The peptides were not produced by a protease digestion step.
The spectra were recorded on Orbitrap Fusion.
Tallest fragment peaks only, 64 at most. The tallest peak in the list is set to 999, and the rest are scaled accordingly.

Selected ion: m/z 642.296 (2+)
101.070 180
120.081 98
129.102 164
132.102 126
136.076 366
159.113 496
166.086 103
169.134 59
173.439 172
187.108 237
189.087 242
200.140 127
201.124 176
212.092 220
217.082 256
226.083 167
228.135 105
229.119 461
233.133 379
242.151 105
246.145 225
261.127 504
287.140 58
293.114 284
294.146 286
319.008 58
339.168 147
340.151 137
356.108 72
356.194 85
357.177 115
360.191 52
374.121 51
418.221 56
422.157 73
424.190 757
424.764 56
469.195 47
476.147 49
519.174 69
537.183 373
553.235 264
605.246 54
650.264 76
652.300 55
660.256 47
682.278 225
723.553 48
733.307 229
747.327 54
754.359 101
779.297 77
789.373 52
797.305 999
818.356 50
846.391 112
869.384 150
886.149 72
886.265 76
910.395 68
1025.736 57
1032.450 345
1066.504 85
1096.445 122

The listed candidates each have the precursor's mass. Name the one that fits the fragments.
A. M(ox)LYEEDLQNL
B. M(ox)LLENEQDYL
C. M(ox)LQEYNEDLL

A fits best. Matched ions (b and y): 8 for A, 3 for B and 2 for C.

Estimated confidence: confident
Assigned peaks:
797.305,b6
424.190,b3
261.127,b2
229.119,y2-NH3
233.133,a2
537.183,int. YEED
136.076,Y immonium
293.114,int. YE
553.235,b4
733.307,b6-CH4SO
246.145,y2
682.278,b5
101.070,Q immonium
132.102,y1
357.177,y3-NH3
846.391,b7-CH4SO
228.135,y2-H2O
242.151,int. LQ
356.194,y3-H2O
779.297,b6-H2O
422.157,int. YEE
356.108,int. EED-H2O
910.395,b7
360.191,b3-CH4SO
374.121,int. EED